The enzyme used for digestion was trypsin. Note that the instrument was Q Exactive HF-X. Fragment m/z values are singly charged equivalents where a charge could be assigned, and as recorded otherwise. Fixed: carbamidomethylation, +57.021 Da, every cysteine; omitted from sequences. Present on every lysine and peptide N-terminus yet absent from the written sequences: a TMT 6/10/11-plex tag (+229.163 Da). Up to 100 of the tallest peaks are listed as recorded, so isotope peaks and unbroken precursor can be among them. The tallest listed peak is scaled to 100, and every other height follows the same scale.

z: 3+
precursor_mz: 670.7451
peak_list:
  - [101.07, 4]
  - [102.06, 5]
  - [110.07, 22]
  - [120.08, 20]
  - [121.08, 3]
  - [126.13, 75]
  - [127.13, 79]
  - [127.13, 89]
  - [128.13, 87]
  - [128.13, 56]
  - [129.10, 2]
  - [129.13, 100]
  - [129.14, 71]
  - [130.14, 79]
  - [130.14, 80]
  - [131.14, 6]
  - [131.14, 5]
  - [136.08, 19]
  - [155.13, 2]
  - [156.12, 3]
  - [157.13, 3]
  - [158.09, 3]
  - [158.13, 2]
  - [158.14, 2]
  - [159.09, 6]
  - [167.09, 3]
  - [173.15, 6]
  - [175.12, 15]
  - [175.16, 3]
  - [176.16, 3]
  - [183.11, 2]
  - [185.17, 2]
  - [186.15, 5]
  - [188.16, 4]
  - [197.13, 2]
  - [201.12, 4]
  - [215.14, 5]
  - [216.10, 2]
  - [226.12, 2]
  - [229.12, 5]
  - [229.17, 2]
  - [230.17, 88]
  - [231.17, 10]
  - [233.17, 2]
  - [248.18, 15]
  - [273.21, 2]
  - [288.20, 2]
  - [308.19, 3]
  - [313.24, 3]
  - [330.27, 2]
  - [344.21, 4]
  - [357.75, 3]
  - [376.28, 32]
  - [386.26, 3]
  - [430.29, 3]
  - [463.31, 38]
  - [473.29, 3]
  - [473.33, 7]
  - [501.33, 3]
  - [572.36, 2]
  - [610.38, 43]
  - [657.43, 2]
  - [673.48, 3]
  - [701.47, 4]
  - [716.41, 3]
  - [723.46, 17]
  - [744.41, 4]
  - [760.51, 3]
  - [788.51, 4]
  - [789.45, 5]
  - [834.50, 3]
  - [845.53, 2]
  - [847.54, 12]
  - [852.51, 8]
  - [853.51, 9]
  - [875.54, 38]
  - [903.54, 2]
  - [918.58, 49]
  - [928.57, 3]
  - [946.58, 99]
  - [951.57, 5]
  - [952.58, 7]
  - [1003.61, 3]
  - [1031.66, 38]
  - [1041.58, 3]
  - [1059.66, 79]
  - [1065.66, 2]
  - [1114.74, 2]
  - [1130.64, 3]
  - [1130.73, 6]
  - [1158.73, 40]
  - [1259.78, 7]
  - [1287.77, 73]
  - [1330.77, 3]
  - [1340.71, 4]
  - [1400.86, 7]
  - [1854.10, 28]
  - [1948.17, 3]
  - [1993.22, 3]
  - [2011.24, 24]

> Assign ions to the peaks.
| m/z | ion |
|---|---|
| 102.06 | immonium E |
| 120.08 | immonium F |
| 121.08 | immonium F M+1 |
| 126.13 | reporter ion |
| 127.13 | reporter ion |
| 127.13 | reporter ion |
| 128.13 | reporter ion |
| 128.13 | reporter ion |
| 129.13 | reporter ion |
| 129.14 | reporter ion |
| 130.14 | reporter ion |
| 130.14 | reporter ion |
| 131.14 | reporter ion |
| 131.14 | reporter ion |
| 201.12 | int. VE-CO |
| 229.12 | int. VE |
| 230.17 | cleaved tag |
| 231.17 | cleaved tag M+1 |
| 344.21 | b1 |
| 376.28 | y1 |
| 463.31 | y2 |
| 610.38 | y3 |
| 673.48 | a2 |
| 701.47 | b2 |
| 723.46 | y4 |
| 760.51 | a3 |
| 788.51 | b3 |
| 834.50 | y5-H2O |
| 847.54 | a4 |
| 852.51 | y5 |
| 875.54 | b4 |
| 918.58 | a5 |
| 928.57 | b5-H2O |
| 946.58 | b5 |
| 951.57 | y6 |
| 1031.66 | a6 |
| 1059.66 | b6 |
| 1130.73 | a7 |
| 1158.73 | b7 |
| 1259.78 | a8 |
| 1287.77 | b8 |
| 1400.86 | b9 |

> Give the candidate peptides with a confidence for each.
NKSSAIVEIFSK
Conf.: very high